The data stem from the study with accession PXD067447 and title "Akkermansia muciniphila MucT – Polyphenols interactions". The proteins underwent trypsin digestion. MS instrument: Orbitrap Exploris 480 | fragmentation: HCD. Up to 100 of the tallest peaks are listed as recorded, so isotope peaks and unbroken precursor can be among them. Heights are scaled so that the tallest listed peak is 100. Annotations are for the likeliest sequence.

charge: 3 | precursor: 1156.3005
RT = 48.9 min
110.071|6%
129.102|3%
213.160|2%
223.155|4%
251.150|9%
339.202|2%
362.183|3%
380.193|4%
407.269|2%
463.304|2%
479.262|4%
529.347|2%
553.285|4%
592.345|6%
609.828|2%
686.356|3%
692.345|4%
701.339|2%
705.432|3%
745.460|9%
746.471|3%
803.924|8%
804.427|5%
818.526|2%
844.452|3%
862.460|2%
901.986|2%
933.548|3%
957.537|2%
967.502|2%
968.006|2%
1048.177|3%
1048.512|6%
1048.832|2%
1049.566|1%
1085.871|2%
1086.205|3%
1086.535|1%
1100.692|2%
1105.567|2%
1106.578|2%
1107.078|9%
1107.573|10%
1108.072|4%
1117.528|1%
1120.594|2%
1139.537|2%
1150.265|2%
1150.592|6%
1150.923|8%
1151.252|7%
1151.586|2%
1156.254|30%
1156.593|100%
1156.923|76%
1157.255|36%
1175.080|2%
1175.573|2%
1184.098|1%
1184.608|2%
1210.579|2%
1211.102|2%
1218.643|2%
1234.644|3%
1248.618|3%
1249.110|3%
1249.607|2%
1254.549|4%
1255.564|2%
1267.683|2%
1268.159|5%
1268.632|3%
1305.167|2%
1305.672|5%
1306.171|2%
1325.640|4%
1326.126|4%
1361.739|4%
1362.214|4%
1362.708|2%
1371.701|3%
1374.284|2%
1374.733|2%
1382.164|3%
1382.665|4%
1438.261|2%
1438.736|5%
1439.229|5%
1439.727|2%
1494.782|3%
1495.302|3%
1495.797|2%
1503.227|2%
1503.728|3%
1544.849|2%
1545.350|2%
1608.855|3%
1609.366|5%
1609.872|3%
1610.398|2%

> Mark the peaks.
110.071 imm. H, 129.102 y1-H2O, 223.155 a2, 251.150 b2, 339.202 int(PLQ), 362.183 b3-H2O, 380.193 b3, 407.269 y3, 479.262 b4, 592.345 b5, 745.460 y6, 803.924 b14(2+), 804.427 b14(2+)+i, 901.986 b16(2+), 967.502 b17(2+), 968.006 b17(2+)+i, 1100.692 y9, 1150.265 precursor-H2O(3+), 1150.592 precursor-H2O(3+)+i, 1150.923 precursor-H2O(3+)+2i, 1151.252 precursor-H2O(3+)+3i, 1175.080 b21-H2O(2+), 1175.573 b21-H2O(2+)+i, 1184.098 b21(2+), 1184.608 b21(2+)+i, 1248.618 b22(2+), 1249.110 b22(2+)+i, 1249.607 b22(2+)+2i, 1267.683 y22(2+), 1305.167 b23(2+), 1438.261 y25(2+), 1494.782 y26(2+), 1608.855 y28(2+), 1609.366 y28(2+)+i, 1609.872 y28(2+)+2i

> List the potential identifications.
* HLEVLQNVGMTRIDPVMYNGVEIIPLQFLK 90%
Probably co-isolated: VILHELLDDAADLESFDTVHNYIAEDQIIR, 3+, precursor 1156.58. Ions: 213.160 b2, 463.304 b4, 529.347 y4, 705.432 b6, 844.452 y7, 957.537 y8, 1120.594 y9, 1234.644 y10, 1305.672 b12, 1371.701 y11